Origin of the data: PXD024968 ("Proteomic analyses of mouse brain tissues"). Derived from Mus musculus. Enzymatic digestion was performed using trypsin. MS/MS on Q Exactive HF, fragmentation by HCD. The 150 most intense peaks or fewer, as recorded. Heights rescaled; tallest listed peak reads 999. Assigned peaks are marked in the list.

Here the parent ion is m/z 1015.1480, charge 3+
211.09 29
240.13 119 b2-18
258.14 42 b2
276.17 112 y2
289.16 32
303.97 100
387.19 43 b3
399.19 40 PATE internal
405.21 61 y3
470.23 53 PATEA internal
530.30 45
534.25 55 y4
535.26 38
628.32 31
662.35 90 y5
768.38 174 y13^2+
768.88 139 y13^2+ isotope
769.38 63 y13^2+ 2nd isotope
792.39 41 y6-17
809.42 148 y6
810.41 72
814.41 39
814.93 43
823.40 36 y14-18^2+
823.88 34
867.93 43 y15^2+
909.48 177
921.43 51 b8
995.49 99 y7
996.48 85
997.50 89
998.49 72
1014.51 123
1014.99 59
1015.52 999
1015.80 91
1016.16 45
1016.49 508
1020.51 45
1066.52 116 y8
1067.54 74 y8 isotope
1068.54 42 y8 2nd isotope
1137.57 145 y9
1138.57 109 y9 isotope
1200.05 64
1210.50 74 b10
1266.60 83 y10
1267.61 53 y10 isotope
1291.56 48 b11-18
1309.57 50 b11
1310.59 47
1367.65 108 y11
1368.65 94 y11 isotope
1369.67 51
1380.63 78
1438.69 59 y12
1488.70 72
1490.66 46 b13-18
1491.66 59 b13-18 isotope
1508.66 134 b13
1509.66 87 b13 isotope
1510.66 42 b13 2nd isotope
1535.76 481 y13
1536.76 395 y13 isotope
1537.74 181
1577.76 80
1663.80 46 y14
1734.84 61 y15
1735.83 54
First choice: EKESATFQC[Carbamidomethyl]EVAQPATEAAWFKEETR
Assignment confidence: 99%
Monoisotopic mass: 3042.4029 Da
Intensity explained: 53%
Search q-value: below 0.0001
Species: Mus musculus
Neutral mass: 3042.422 Da
Stretches of unproven order: E1-K2, S4-Q8, C9-E10, T25-R26